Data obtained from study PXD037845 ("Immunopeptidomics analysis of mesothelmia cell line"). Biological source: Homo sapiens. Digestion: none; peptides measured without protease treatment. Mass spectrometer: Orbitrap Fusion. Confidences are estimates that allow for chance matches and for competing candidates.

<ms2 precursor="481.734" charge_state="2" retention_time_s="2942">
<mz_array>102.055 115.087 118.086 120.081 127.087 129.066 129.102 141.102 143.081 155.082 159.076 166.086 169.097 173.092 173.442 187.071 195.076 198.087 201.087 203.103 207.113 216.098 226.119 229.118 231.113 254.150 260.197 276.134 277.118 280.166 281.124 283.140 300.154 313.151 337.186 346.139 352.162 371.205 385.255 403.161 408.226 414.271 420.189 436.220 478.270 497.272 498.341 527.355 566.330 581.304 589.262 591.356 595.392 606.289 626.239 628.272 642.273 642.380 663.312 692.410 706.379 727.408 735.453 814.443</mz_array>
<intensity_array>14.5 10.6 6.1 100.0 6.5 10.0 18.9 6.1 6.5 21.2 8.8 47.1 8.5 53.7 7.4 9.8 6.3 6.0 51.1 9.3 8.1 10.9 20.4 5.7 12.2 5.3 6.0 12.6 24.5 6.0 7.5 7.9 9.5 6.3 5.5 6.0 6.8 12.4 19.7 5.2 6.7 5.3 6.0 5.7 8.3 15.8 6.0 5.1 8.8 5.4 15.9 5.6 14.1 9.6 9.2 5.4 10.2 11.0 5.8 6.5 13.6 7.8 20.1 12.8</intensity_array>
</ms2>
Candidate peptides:
  AEVGPAGSQF 0.90
Modifications: none | Molecular formula: C42H63N11O15 | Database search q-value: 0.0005 | Measured neutral mass: 961.453 Da | Order not fixed by the main ion series: A1-E2, P5-Q9
Peak assignments: 166.086 is y1; 606.289 is y6; 663.312 is y7; 201.087 is b2; 300.154 is b3; 276.134 is y2-H2O; 277.118 is y2-NH3; 420.189 is y4-H2O; 589.262 is y6-NH3; 436.220 is b5-H2O; 173.092 is a2; 198.087 is int. AGS-H2O; 216.098 is int. AGS; 226.119 is int. GPA; 254.150 is int. VGP; 283.140 is int. GPAG; 313.151 is int. PAGS; 102.055 is Imm-E; 120.081 is Imm-F